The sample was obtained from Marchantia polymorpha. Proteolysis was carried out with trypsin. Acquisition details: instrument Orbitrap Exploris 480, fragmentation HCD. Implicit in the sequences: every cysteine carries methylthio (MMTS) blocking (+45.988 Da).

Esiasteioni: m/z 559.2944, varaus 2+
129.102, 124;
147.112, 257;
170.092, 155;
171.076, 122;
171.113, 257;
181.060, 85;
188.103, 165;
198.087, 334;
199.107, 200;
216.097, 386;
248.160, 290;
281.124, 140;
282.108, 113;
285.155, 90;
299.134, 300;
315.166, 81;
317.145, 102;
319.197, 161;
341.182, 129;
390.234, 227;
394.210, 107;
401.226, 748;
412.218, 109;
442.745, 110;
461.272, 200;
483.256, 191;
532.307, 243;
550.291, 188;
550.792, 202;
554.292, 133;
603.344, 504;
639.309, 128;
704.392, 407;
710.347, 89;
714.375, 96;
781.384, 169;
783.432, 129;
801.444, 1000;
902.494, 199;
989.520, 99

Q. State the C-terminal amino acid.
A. K, that is, lysine.

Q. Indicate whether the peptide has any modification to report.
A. No, there is none to report.

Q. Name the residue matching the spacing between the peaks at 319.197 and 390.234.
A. The gap equals 71.037 and corresponds to alanine (A), which has a residue mass of 71.037.

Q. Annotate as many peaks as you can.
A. 147.11 is y1; 248.16 is y2; 319.20 is y3; 390.23 is y4; 461.27 is y5; 532.31 is y6; 603.34 is y7; 704.39 is y8; 801.44 is y9; 401.23 is y9²⁺; 902.49 is y10; 989.52 is y11; 216.10 is b2; 317.15 is b3; 129.10 is y1-H2O; 783.43 is y9-H2O; 442.75 is y10-H2O²⁺; 198.09 is b2-H2O; 299.13 is b3-H2O; 639.31 is b7-H2O; 710.35 is b8-H2O; 781.38 is b9-H2O; 188.10 is a2; 550.29 is parent-H2O²⁺; 171.11 is internal TP-CO; 199.11 is internal TP; 285.16 is internal AAAA; 315.17 is internal TAAA; 341.18 is internal PTAA; 412.22 is internal PTAAA; 483.26 is internal PTAAAA; 550.79 is parent-H2O²⁺ isotope

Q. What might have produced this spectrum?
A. QSTPTAAAAATK
P(correct): 99%

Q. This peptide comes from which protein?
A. Coiled-coil domain-containing protein 47 (AXG93_4421s1320, A0A176WFX9), residues 160 to 171.